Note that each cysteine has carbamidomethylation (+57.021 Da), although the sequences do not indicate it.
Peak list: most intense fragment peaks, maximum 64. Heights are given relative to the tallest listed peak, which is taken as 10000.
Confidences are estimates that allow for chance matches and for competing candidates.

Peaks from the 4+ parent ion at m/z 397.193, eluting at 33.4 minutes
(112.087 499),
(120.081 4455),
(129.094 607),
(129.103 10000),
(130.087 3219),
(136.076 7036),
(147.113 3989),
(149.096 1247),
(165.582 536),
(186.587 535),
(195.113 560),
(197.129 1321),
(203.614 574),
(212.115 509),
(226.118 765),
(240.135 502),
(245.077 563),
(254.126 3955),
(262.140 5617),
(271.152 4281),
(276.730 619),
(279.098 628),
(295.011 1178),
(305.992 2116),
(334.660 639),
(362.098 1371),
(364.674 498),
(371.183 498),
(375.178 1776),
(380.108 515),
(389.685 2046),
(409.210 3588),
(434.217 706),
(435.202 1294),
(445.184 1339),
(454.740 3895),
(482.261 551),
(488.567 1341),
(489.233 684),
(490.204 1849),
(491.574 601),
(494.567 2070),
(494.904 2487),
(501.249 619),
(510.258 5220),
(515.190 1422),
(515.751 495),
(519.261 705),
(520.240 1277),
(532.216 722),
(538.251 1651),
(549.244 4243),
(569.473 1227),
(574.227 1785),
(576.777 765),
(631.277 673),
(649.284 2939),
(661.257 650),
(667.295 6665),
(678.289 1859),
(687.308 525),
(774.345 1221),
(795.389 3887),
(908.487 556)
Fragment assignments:
147.113: y1
262.140: y2
409.210: y3
538.251: y4
667.295: y5
795.389: y6
454.740: y7++
519.261: y8++
576.777: y9++
271.152: b2
434.217: b3
549.244: b4
678.289: b5
129.103: y1-H2O
130.087: y1-NH3
520.240: y4-H2O
649.284: y5-H2O
389.685: y6-NH3++
510.258: y8-H2O++
254.126: b2-NH3
532.216: b4-NH3
661.257: b5-NH3
774.345: b6-NH3
515.751: b8-H2O++
245.077: int. DE
279.098: int. YD
435.202: int. RYD
112.087: immonium R-NH3
120.081: immonium F
136.076: immonium Y
Peptide: NRYDEIKEEFDK
How sure: 99%
Share of listed intensity explained: 72%; Bond coverage: 10 of 11; Protein: Holliday junction recognition protein (HJURP, Q8NCD3); Position in protein: 575-586; Measured neutral mass: 1584.743 Da; Stretches of unproven order: N1-R2

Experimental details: Taxonomy: Homo sapiens. Proteolysis: trypsin. Dissociation method: HCD.